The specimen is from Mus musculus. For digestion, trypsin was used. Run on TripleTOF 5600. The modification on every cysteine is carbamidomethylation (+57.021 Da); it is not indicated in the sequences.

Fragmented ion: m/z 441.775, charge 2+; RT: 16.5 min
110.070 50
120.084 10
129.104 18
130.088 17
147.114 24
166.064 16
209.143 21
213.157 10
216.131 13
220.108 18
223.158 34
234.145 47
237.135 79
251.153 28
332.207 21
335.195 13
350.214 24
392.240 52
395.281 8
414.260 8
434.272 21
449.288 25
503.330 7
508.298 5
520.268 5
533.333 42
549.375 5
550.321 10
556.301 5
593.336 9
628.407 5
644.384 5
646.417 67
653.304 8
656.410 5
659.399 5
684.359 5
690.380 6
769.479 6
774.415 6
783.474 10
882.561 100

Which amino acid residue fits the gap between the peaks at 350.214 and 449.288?
It works out to 99.074, which fits valine (V) (residue mass 99.068).

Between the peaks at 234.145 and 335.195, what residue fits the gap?
The gap is 101.050, which matches threonine (T), residue mass 101.048.

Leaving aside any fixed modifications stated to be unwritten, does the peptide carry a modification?
Modifications to report: none.

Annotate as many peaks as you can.
b2 at 237.135, y6 at 646.417, y7²⁺ at 392.240, immonium H at 110.070, y2 at 234.145, y5 at 533.333, int HI at 251.153, b4 at 449.288, y1 at 147.114, b3 at 350.214, a2 at 209.143, b3-H2O at 332.207, y1-H2O at 129.104, y1-NH3 at 130.088, y2-H2O at 216.131, y3 at 335.195, y7 at 783.474, y6-H2O at 628.407

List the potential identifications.
* VHIVVTSK (prob. 99%)